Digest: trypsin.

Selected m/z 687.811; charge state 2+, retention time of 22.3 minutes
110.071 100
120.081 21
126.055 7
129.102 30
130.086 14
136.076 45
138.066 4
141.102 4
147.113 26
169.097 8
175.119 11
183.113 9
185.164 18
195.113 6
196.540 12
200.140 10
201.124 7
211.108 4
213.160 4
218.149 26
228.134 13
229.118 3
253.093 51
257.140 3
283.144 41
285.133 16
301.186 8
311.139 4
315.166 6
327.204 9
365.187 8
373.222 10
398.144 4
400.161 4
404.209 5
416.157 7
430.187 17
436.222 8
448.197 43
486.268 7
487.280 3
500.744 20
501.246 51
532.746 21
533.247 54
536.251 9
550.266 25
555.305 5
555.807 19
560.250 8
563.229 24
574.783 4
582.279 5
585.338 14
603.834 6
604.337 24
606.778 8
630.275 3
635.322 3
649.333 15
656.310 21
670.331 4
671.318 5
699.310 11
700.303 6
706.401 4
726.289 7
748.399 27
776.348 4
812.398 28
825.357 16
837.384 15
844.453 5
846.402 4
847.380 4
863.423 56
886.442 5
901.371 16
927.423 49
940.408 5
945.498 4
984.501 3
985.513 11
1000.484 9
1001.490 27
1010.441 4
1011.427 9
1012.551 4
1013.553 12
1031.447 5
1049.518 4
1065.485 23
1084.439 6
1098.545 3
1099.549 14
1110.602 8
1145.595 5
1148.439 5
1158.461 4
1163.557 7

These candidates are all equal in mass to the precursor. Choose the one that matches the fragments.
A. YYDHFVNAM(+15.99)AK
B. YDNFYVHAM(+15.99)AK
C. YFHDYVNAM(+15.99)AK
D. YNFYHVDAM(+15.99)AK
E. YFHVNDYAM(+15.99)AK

The peptide is YFHDYVNAM(+15.99)AK (C).

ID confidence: 99%
Peak annotations: {"y1": 147.113, "y2": 218.149, "y3": 365.187, "y4": 436.222, "y5": 550.266, "y6": 649.333, "y7": 812.398, "y8": 927.423, "y9^2": 532.746, "b2": 311.139, "b3": 448.197, "b4": 563.229, "b5": 726.289, "b6": 825.357, "b8": 1010.441, "y1-H2O": 129.102, "y1-NH3": 130.086, "y2-H2O": 200.140, "y2-NH3": 201.124, "y3-CH4SO": 301.186, "y5-CH4SO": 486.268, "y6-CH4SO": 585.338, "y7-CH4SO": 748.399, "y8-CH4SO": 863.423, "y9-CH4SO": 1000.484, "y9-CH4SO^2": 500.744, "b3-H2O": 430.187, "a2": 283.144, "int. HD": 253.093, "int. FH-CO": 257.140, "int. FH": 285.133, "int. FHD": 400.161, "int. HDY": 416.157, "imm. H": 110.071, "imm. F": 120.081, "imm. Y": 136.076}
Probable co-eluting peptide: VINYNHLM(+15.99)PTR (2+, m/z 687.35): y1 175.119, b2 213.160, b3 327.204, y3 373.222, b8 1001.490, b9 1098.545